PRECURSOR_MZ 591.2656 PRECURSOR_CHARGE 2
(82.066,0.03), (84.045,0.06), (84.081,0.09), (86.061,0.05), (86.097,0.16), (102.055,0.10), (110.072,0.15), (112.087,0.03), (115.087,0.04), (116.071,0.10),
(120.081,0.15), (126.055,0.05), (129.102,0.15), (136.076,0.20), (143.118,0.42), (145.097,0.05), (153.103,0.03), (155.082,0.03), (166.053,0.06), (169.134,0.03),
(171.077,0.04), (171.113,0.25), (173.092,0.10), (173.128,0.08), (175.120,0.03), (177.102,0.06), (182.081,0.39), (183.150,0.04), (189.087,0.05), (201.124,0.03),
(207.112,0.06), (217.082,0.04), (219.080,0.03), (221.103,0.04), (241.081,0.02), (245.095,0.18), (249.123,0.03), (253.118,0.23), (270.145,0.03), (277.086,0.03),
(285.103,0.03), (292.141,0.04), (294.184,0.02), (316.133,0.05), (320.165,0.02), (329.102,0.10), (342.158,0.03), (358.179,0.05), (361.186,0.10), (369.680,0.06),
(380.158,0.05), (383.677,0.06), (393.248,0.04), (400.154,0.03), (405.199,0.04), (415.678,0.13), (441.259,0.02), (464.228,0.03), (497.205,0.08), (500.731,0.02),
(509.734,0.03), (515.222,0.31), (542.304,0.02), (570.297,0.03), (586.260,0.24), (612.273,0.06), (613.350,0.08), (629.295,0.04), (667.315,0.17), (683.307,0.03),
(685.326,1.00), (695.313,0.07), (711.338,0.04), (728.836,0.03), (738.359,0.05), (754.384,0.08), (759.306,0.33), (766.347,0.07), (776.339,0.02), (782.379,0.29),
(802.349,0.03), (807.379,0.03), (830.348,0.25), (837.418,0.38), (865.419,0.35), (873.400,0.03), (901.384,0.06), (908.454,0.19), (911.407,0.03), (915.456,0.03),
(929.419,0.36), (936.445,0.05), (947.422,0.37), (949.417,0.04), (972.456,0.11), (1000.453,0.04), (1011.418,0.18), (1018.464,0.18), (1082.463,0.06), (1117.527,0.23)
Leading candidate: VAGGREDPM(ox)AY (prob. 0.99)
PTMs: oxidation on M9; Error: -1.4 ppm; Bond coverage: 8 of 10; Protein: Ameloblastin (AMBN, Q9NP70); Protein positions: 265-275; Organism: Homo sapiens; Stretches of unproven order: G3-R5
Ion assignments: 84.045: immonium E-H2O | 102.055: immonium E | 112.087: immonium R-NH3 | 136.076: immonium Y | 143.118: a2 | 153.103: b2-H2O | 171.113: b2 | 182.081: y1 | 253.118: y2 | 316.133: int. PM(ox)A | 400.154: y3 | 441.259: b5 | 497.205: y4 | 500.731: b10^2 | 542.304: a6 | 570.297: b6 | 667.315: b7-H2O | 685.326: b7 | 754.384: a8 | 782.379: b8 | 865.419: b9-CH4SO | 911.407: b9-H2O | 929.419: b9 | 947.422: y9-CH4SO | 972.456: a10 | 1000.453: b10 | 1011.418: y9 | 1018.464: y10-CH4SO | 1082.463: y10

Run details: The sample under study is from Homo sapiens. The study tests whether LC-MS/MS peptidomics of tooth enamel can estimate the sex of human remains by detecting X- and Y-chromosome amelogenin peptides. Teeth from 23 individuals of different archaeological age, preservation state and tooth generation (deciduous and permanent) were acid-etched and analysed. Two teeth were etched three times in succession; the others were etched once. Sample conditions: material: tooth enamel (archaeological remains). The spectra come from peptides that were not subjected to protease digestion. Instrument of acquisition: Q Exactive.